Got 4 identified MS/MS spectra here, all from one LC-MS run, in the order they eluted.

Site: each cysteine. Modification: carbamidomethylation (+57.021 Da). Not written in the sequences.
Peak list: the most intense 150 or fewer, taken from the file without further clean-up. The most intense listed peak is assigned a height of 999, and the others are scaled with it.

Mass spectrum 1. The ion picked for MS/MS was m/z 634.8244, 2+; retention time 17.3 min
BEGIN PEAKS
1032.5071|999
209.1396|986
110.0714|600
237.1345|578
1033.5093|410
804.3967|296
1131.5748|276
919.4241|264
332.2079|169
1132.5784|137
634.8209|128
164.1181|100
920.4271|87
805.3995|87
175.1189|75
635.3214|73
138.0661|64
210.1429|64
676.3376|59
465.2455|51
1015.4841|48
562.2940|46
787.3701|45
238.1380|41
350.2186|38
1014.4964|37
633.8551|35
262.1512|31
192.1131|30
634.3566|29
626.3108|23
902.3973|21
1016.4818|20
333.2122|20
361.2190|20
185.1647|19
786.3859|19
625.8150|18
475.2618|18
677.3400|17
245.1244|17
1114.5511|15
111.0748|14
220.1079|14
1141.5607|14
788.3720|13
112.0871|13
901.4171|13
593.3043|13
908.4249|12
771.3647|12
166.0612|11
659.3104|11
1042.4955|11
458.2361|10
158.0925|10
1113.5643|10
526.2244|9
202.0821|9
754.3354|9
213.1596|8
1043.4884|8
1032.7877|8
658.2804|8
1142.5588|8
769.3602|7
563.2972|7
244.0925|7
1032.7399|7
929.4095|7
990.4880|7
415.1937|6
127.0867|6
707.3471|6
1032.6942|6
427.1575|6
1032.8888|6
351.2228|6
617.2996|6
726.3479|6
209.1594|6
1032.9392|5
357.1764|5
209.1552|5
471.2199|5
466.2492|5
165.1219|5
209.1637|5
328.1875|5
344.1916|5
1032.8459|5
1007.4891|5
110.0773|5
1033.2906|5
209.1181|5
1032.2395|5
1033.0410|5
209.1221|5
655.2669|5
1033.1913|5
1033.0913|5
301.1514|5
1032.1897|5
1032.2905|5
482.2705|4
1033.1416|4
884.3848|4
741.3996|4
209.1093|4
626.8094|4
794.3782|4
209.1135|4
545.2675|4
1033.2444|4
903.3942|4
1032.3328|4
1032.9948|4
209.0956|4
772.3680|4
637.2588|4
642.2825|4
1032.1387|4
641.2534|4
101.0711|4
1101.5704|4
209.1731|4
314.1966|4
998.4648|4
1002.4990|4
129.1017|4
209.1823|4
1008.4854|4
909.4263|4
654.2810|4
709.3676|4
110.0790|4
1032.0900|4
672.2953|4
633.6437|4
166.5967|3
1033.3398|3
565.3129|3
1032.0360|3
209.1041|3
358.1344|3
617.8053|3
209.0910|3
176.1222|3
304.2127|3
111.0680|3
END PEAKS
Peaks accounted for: y9 (1032.5071) | a2 (209.1396) | imm(H) (110.0714) | b2 (237.1345) | y7 (804.3967) | y10 (1131.5748) | y8 (919.4241) | b3-H2O (332.2079) | y10 13C (1132.5784) | precursor++ (634.8209) | y8 13C (920.4271) | y7 13C (805.3995) | y1 (175.1189) | precursor++ 13C (635.3214) | y6 (676.3376) | b4 (465.2455) | y9-NH3 (1015.4841) | y5 (562.2940) | y7-NH3 (787.3701) | b2 13C (238.1380) | b3 (350.2186) | y9-H2O (1014.4964) | y2 (262.1512) | precursor-NH3++ (626.3108) | y8-NH3 (902.3973) | y9-NH3 13C (1016.4818) | b3-H2O 13C (333.2122) | y3 (361.2190) | internal VL-CO (185.1647) | y7-H2O (786.3859) | precursor-H2O++ (625.8150) | y4 (475.2618) | y6 13C (677.3400) | y2-NH3 (245.1244) | y10-NH3 (1114.5511) | y7-NH3 13C (788.3720) | imm(R-NH3) (112.0871) | y8-H2O (901.4171) | b5 (593.3043) | b8 (908.4249) | y6-NH3 (659.3104) | y4-NH3 (458.2361) | y1-NH3 (158.0925) | y10-H2O (1113.5643) | internal NS (202.0821) | internal VL (213.1596) | y5 13C (563.2972) | internal DQ (244.0925) | internal NSNV (415.1937) | b6 (707.3471) | b3 13C (351.2228) | internal LDQ (357.1764) | internal LDQN (471.2199) | b4 13C (466.2492) | internal VLD (328.1875) | y3-NH3 (344.1916) | b9 (1007.4891) | internal SNV (301.1514) | precursor-NH3++ 13C (626.8094) | b7 (794.3782) | y5-NH3 (545.2675) | y8-NH3 13C (903.3942) | imm(Q) (101.0711) | b9 13C (1008.4854) | b8 13C (909.4263) | a5 (565.3129) | internal DQN (358.1344) | y1 13C (176.1222)
Interpretation: HVLDQNSNVSR
Conf.: very high, 99%
Formula: C51H85N19O19
Theoretical neutral mass: 1267.6269 Da
Precursor mass error: +5.8 ppm
Measured neutral mass: 1267.634 Da
Stretches of unproven order: none

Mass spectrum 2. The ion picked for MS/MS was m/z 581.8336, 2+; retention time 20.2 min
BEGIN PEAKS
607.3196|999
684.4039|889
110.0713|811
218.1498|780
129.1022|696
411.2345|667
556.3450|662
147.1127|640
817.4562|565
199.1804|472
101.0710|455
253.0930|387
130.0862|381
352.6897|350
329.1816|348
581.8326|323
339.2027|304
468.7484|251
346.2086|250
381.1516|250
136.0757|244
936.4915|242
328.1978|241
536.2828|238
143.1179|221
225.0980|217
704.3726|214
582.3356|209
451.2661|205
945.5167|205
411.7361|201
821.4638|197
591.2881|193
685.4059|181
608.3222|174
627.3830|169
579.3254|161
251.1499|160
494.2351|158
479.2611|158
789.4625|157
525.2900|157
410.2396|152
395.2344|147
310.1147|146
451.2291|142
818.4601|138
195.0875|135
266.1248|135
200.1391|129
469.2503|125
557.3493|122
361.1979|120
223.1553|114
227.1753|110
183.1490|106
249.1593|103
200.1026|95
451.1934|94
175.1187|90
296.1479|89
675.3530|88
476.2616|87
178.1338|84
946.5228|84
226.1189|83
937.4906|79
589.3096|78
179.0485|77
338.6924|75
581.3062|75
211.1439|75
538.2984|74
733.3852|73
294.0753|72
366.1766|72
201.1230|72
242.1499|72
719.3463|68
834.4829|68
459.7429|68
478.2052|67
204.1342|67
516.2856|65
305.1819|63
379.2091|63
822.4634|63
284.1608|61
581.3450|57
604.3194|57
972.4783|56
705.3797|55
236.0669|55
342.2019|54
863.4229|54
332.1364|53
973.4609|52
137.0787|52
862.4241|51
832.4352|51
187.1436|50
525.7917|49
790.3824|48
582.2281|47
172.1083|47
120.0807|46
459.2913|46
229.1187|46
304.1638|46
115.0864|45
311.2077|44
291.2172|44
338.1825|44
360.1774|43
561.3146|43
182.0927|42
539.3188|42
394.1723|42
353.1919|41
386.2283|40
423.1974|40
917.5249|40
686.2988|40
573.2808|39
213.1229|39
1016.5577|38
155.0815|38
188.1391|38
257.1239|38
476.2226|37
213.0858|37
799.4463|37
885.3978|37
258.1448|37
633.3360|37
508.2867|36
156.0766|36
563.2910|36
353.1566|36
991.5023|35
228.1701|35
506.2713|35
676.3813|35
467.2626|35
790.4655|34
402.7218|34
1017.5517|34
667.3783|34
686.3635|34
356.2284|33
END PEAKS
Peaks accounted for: b6 (607.3196) | y7 (684.4039) | imm(H) (110.0713) | y2 (218.1498) | y1-H2O (129.1022) | y8++ (411.2345) | y5 (556.3450) | y1 (147.1127) | b8 (817.4562) | a2 (199.1804) | imm(Q) (101.0710) | internal DH (253.0930) | y1-NH3 (130.0862) | b7++ (352.6897) | y3-NH3 (329.1816) | precursor++ (581.8326) | internal PIQ (339.2027) | y9++ (468.7484) | y3 (346.2086) | internal DHGA (381.1516) | y9 (936.4915) | y3-H2O (328.1978) | b5 (536.2828) | internal DH-CO (225.0980) | b7 (704.3726) | precursor++ 13C (582.3356) | a4 (451.2661) | b9 (945.5167) | y8++ 13C (411.7361) | y8 (821.4638) | y7 13C (685.4059) | b6 13C (608.3222) | y6 (627.3830) | a6 (579.3254) | b4 (479.2611) | a8 (789.4625) | y10++ (525.2900) | internal APIQ (410.2396) | internal DHG (310.1147) | b8 13C (818.4601) | internal HG (195.0875) | internal HGA (266.1248) | y2-H2O (200.1391) | y9++ 13C (469.2503) | y5 13C (557.3493) | b2 (227.1753) | internal PI-CO (183.1490) | internal QA (200.1026) | b9 13C (946.5228) | internal GAP (226.1189) | y9 13C (937.4906) | b6-H2O (589.3096) | internal PI (211.1439) | internal LDH (366.1766) | y2-NH3 (201.1230) | internal IQ (242.1499) | y9-H2O++ (459.7429) | y10-H2O++ (516.2856) | y8 13C (822.4634) | b7 13C (705.3797) | b3 (342.2019) | y10++ 13C (525.7917) | internal QA-CO (172.1083) | y4 (459.2913) | internal LD (229.1187) | b6++ (304.1638) | y5-NH3 (539.3188) | b7++ 13C (353.1919) | internal LDHG (423.1974) | a9 (917.5249) | b10 (1016.5577) | b8-H2O (799.4463) | a5 (508.2867) | a7 (676.3813) | a8 13C (790.4655) | y8-NH3++ (402.7218) | y7-NH3 (667.3783) | b7-H2O (686.3635)
Interpretation: LLDHGAPIQAK
Conf.: very high, 99%
Formula: C52H87N15O15
Theoretical neutral mass: 1161.6506 Da
Precursor mass error: +1.8 ppm
Measured neutral mass: 1161.653 Da
Stretches of unproven order: none

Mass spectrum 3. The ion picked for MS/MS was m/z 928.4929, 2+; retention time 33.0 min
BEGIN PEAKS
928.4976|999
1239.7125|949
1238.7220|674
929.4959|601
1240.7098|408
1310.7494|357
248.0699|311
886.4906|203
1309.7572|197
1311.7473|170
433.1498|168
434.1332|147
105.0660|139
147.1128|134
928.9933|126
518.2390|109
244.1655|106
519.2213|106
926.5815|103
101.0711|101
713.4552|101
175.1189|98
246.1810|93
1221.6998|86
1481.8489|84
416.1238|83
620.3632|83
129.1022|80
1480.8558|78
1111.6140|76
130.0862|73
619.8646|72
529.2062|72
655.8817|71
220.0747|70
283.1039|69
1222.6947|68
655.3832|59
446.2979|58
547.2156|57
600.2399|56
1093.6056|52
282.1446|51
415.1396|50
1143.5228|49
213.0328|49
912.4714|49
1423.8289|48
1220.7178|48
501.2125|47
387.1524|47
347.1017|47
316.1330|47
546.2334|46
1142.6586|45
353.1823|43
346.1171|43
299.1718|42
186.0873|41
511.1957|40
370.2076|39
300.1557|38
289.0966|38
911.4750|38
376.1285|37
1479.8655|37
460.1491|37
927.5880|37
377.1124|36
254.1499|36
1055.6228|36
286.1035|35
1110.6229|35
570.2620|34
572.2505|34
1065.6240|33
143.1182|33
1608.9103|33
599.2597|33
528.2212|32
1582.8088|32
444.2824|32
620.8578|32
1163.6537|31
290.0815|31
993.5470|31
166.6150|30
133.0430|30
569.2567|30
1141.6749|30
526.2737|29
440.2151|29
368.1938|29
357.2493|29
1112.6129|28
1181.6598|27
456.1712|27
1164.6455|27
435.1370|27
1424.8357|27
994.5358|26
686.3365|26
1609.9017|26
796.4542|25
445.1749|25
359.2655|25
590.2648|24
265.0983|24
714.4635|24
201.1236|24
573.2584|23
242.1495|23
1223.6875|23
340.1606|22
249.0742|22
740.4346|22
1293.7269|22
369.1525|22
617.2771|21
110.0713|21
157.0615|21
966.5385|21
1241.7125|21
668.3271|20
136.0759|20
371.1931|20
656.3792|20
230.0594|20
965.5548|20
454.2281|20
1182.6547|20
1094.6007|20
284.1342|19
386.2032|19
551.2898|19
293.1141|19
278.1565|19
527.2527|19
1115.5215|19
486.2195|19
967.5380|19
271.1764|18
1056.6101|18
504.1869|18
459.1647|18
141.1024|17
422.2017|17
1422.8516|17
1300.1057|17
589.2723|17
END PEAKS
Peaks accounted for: y12 (1239.7125) | y12 13C (1240.7098) | y13 (1310.7494) | b2 (248.0699) | y13 13C (1311.7473) | b4 (433.1498) | y1 (147.1128) | a5 (518.2390) | y9 (926.5815) | imm(Q) (101.0711) | y7 (713.4552) | y2 (246.1810) | y12-H2O (1221.6998) | y15 13C (1481.8489) | b4-NH3 (416.1238) | y12++ (620.3632) | y1-H2O (129.1022) | y15 (1480.8558) | y1-NH3 (130.0862) | b5-NH3 (529.2062) | y13++ (655.8817) | a2 (220.0747) | y12-H2O 13C (1222.6947) | y4 (446.2979) | b6-NH3 (600.2399) | b4-H2O (415.1396) | b11 (1143.5228) | y14 (1423.8289) | b5 (546.2334) | y11 (1142.6586) | internal CQG (346.1171) | internal QGL (299.1718) | internal QG (186.0873) | internal QGLA (370.2076) | internal CQ (289.0966) | b3 (376.1285) | y9 13C (927.5880) | y10 (1055.6228) | y16 (1608.9103) | b6-H2O (599.2597) | b5-H2O (528.2212) | imm(C(cam)) (133.0430) | y14 13C (1424.8357) | y16 13C (1609.9017) | y16-NH3++ (796.4542) | y3 (359.2655) | y7 13C (714.4635) | internal LS (201.1236) | internal GLA (242.1495) | y12-H2O 13C2 (1223.6875) | b2 13C (249.0742) | y13-NH3 (1293.7269) | b6 (617.2771) | y12 13C2 (1241.7125) | y13++ 13C (656.3792) | b2-H2O (230.0594) | a11 (1115.5215)
Interpretation: SCQGLAPSQ(+0.98)GRPGLSLVK
Conf.: very high, 99%
Formula: C78H134N24O26S
Theoretical neutral mass: 1854.9622 Da
Precursor mass error: +4.9 ppm
Measured neutral mass: 1854.971 Da
Stretches of unproven order: S1-C2, G10-R11, P12-L14

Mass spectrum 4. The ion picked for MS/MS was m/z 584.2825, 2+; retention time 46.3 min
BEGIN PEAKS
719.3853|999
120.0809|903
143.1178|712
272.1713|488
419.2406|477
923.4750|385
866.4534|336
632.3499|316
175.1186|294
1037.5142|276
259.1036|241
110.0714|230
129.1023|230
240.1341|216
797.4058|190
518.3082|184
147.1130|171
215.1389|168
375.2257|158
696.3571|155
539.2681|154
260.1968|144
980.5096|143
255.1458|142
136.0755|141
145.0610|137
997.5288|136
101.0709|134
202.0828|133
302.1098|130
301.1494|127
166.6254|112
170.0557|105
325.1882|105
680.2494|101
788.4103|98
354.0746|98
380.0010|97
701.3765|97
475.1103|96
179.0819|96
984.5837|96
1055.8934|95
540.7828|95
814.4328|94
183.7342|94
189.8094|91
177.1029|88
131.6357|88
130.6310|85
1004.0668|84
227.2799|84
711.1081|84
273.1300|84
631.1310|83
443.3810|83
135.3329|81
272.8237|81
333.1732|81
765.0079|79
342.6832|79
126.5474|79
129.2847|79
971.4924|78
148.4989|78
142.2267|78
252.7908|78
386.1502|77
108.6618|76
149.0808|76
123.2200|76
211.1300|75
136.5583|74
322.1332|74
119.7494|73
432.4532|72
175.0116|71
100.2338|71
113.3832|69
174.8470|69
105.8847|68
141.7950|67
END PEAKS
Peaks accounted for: y6 (719.3853) | imm(F) (120.0809) | y2 (272.1713) | y3 (419.2406) | y8 (923.4750) | y7 (866.4534) | y5 (632.3499) | y1 (175.1186) | y10 (1037.5142) | y4 (518.3082) | y2-NH3 (255.1458) | internal SN (202.0828) | b4 (302.1098) | internal SNV (301.1494) | b2-H2O (170.0557) | y6-H2O (701.3765)
Interpretation: (+43.01)-SGGGFSNVFPR
Conf.: very high, 99%
Formula: C51H74N16O16
Theoretical neutral mass: 1166.5469 Da
Precursor mass error: +3.1 ppm
Measured neutral mass: 1166.550 Da
Stretches of unproven order: none

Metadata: The sample material stems from Homo sapiens. Sample details: clinical group: histologically normal; time: adult; material: lung; extract: basic reversed-phase peptide fractionation; method: basic reversed-phase fractionation, LTQ Orbitrap Velos; fraction: 22. Fragmentation by HCD.